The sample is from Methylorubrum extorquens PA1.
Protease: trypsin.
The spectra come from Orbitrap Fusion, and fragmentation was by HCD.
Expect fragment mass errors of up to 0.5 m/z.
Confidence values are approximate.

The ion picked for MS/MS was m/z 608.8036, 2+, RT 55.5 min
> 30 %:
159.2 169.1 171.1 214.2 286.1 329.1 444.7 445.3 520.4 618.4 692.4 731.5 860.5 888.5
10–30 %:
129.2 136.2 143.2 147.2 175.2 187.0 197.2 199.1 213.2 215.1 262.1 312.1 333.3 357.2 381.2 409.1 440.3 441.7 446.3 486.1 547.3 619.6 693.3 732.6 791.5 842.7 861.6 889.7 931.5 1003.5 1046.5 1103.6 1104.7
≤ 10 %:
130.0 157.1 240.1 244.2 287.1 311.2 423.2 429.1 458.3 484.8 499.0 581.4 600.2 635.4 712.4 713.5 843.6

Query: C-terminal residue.
That is arginine (R).

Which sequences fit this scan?
VNDPVGDMLTR - 99%

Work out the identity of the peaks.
{"157.1": "y(1)-H2O", "175.2": "y(1)", "197.2": "b(2)-NH3", "214.2": "b(2)", "311.2": "b(3)-H2O", "312.1": "b(3)-NH3", "329.1": "b(3)", "444.7": "y(8)(2+)", "520.4": "y(4)", "635.4": "y(5)", "692.4": "y(6)", "693.3": "y(6)+i", "791.5": "y(7)", "888.5": "y(8)", "889.7": "y(8)+i", "1003.5": "y(9)"}